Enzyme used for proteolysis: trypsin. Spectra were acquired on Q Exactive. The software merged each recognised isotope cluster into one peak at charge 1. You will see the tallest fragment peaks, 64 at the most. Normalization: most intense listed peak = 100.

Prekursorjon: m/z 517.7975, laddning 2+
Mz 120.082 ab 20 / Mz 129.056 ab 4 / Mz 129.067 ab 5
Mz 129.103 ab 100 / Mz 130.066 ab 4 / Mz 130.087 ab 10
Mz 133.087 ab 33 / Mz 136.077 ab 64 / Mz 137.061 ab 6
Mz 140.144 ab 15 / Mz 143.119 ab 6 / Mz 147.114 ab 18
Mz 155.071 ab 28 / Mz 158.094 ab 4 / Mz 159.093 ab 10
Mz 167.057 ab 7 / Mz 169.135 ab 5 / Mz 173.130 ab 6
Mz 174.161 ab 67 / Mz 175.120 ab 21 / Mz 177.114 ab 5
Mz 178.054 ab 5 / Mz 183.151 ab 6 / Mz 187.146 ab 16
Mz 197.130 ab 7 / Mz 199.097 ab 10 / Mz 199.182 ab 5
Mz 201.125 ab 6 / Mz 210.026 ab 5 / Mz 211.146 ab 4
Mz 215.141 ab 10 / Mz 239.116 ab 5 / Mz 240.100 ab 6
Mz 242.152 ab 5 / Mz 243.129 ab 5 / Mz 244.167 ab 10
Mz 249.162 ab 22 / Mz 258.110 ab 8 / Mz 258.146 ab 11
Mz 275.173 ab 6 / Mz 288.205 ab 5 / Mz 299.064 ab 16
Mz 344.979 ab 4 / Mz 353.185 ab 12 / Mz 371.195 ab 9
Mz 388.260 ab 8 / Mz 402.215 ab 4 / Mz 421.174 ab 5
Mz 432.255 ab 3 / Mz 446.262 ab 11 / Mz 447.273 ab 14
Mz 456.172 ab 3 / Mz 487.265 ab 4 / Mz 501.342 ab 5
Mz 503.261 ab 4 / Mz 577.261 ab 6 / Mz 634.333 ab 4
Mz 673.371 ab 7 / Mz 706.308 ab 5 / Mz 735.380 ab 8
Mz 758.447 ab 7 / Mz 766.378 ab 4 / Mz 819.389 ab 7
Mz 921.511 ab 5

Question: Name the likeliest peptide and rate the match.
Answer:
1. LYEQLLQK	0.99

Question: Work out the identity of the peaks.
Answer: 147.114 (y1), 275.173 (y2), 388.260 (y3), 501.342 (y4), 758.447 (y6), 921.511 (y7), 129.103 (y1-18), 130.087 (y1-17), 258.146 (y2-17), 249.162 (a2), 353.185 (internal-EQL-18), 371.195 (internal-EQL), 421.174 (internal-YEQ), 136.077 (imm. Y)